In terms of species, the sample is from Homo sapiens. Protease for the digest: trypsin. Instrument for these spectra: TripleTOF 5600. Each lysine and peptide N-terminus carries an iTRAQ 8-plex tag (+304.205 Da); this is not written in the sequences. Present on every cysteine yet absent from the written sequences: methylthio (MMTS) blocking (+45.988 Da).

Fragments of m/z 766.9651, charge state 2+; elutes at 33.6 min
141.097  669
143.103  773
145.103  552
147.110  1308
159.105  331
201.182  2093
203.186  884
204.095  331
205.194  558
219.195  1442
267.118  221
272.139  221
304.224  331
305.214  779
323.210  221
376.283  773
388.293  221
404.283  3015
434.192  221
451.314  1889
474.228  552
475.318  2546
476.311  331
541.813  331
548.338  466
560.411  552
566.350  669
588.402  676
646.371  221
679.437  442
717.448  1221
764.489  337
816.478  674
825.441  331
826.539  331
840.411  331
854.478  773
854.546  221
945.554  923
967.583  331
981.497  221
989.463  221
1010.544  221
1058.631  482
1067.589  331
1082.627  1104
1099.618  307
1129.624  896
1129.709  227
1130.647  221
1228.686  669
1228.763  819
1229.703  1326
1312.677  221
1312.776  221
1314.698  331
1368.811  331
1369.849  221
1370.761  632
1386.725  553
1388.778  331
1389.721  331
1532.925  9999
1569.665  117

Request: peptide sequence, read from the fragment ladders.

Precursor (2+) at m/z 766.9651: neutral mass 1531.916 Da.

With water plus a proton (19.018) as the starting point, the y ladder from the C-terminus reads:
y1 451.314: +432.296 = K(+304.21)
y2 566.350: +115.036 = D
y3 679.437: +113.087 = L/I
y4 816.478: +137.041 = H
From the final y ion to the whole peptide (MH+): 716.44 = an open gap

Series: b; read from: N-terminus; start: a proton (1.007):
b1 404.283: +403.276 = V with the terminal +304.21
b2 475.318: +71.035 = A
b3 588.402: +113.084 = L/I
b4 717.448: +129.046 = E
b6 967.583: +250.135 = a gap (could be H + L/I, in either order)
b7 1082.627: +115.044 = D
How far from the last b ion to MH+ minus water? 432.29 = K(+304.21)

VAIEHLDK matches; calculated mass 1531.918 Da. Telling L from I takes more than these masses.

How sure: 0.99
Interpreted peaks: 305.214: whole tag, 376.283: a1, 404.283: b1, 451.314: y1, 475.318: b2, 541.813: b7(2+), 548.338: y2-H2O, 560.411: a3, 566.350: y2, 588.402: b3, 679.437: y3, 717.448: b4, 816.478: y4, 967.583: b6, 1058.631: y6, 1082.627: b7, 1532.925: precursor